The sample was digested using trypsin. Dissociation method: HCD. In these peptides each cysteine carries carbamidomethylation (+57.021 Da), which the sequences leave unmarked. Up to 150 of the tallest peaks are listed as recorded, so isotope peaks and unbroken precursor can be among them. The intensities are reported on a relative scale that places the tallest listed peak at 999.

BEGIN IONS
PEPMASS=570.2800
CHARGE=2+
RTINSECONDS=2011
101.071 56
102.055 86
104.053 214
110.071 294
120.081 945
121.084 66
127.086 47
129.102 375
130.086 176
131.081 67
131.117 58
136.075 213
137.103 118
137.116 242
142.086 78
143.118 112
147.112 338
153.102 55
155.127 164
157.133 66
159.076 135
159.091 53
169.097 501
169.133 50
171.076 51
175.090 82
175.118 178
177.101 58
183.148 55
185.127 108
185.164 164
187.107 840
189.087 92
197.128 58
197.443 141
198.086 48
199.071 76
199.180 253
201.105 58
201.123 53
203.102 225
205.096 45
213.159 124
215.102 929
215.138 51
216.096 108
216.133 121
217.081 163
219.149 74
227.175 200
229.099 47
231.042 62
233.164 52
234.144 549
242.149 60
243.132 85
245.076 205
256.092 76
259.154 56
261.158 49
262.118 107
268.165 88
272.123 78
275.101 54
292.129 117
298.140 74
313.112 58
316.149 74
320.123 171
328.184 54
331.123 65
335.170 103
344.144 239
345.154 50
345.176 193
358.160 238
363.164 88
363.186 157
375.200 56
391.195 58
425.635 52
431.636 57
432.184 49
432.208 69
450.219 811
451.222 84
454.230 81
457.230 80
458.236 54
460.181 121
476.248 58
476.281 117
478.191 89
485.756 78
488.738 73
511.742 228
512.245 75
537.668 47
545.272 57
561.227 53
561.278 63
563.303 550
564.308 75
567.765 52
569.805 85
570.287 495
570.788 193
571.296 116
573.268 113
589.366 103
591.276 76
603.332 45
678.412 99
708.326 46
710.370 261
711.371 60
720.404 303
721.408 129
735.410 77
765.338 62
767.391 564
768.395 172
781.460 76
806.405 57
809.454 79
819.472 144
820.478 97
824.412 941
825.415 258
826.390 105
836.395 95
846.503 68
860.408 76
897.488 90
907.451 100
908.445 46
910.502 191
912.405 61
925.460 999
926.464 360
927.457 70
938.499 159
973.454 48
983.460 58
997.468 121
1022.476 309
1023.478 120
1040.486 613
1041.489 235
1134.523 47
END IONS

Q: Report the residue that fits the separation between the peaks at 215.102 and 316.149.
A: The gap amounts to 101.047; the matching residue is threonine (T) at residue mass 101.048.

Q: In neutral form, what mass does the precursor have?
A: The neutral mass is 1138.545 Da, from (m/z − 1.00728) × 2.

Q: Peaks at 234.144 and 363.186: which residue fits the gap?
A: The step is 129.042; glutamate (E) has residue mass 129.043 and matches it.

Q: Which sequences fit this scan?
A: VDTGGFLSESK
Confidence: 99%

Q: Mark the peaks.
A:
* 102.06 = imm. E
* 120.08 = imm. F
* 121.08 = imm. F M+1
* 129.10 = y1-H2O
* 130.09 = y1-NH3
* 131.08 = int(TG-CO)
* 147.11 = y1
* 159.08 = int(TG)
* 177.10 = int(GF-CO)
* 187.11 = a2
* 189.09 = int(DT-CO)
* 198.09 = int(TGG-H2O)
* 199.07 = int(DT-H2O)
* 201.12 = int(LS)
* 205.10 = int(GF)
* 215.10 = b2
* 216.10 = int(TGG)
* 216.13 = y2-H2O
* 217.08 = int(DT)
* 233.16 = int(FL-CO)
* 234.14 = y2
* 261.16 = int(FL)
* 262.12 = int(GGF)
* 298.14 = b3-H2O
* 316.15 = b3
* 331.12 = int(DTGG)
* 345.18 = y3-H2O
* 363.16 = int(TGGF)
* 363.19 = y3
* 375.20 = int(GGFL)
* 432.21 = y4-H2O
* 450.22 = y4
* 451.22 = y4 M+1
* 454.23 = y9-H2O 2+
* 511.74 = y10-H2O 2+
* 512.25 = y10-H2O 2+ M+1
* 561.28 = precursor-H2O 2+
* 563.30 = y5
* 564.31 = y5 M+1
* 710.37 = y6
* 711.37 = y6 M+1
* 767.39 = y7
* 768.40 = y7 M+1
* 806.41 = y8-H2O
* 824.41 = y8
* 825.42 = y8 M+1
* 907.45 = y9-H2O
* 925.46 = y9
* 926.46 = y9 M+1
* 1022.48 = y10-H2O
* 1023.48 = y10-H2O M+1
* 1040.49 = y10
* 1041.49 = y10 M+1